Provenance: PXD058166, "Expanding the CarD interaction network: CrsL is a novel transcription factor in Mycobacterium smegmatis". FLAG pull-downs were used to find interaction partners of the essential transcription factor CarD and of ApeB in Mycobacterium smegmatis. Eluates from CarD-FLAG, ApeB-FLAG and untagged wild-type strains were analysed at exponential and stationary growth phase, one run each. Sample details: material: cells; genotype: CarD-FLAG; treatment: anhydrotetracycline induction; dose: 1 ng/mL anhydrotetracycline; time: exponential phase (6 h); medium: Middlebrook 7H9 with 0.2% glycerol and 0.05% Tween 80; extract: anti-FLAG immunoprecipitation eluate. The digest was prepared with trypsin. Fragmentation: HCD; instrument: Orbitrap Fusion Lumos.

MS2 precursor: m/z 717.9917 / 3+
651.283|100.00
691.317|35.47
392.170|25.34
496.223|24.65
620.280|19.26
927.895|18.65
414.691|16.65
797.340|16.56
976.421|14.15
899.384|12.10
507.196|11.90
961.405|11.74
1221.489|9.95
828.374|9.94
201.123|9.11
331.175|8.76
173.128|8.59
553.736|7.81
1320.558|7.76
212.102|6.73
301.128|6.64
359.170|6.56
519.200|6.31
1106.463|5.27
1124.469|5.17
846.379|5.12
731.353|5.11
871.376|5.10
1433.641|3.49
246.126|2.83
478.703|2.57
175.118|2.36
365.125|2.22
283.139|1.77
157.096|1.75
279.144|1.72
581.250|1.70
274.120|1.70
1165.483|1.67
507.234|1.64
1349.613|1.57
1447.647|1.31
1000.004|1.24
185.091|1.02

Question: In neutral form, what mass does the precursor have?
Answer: Evaluating 3 × (m/z − 1.00728) gives 2150.953 Da.

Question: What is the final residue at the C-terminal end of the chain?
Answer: Arginine, symbol R.

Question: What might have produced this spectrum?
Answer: LSPGGFC[Carbamidomethyl]IVDDYHAIDGC[Carbamidomethyl]R
Assignment confidence: very strong

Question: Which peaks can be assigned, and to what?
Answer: {"157.096": "internal SP-28", "173.128": "a2", "175.118": "y1", "185.091": "internal SP", "201.123": "b2", "212.102": "internal PGG", "246.126": "internal C[Carbamidomethyl]I-28", "274.120": "internal C[Carbamidomethyl]I", "301.128": "internal YH", "359.170": "internal PGGF", "365.125": "internal GFC[Carbamidomethyl]", "392.170": "y3", "414.691": "y7^2", "496.223": "y8^2", "507.196": "y4", "519.200": "internal PGGFC[Carbamidomethyl]", "553.736": "y9^2", "620.280": "y5", "651.283": "y17^3", "691.317": "y6", "797.340": "y13^2", "828.374": "y7", "899.384": "y15^2", "927.895": "y16^2", "976.421": "y17^2", "1106.463": "y9", "1221.489": "y10", "1320.558": "y11", "1433.641": "y12"}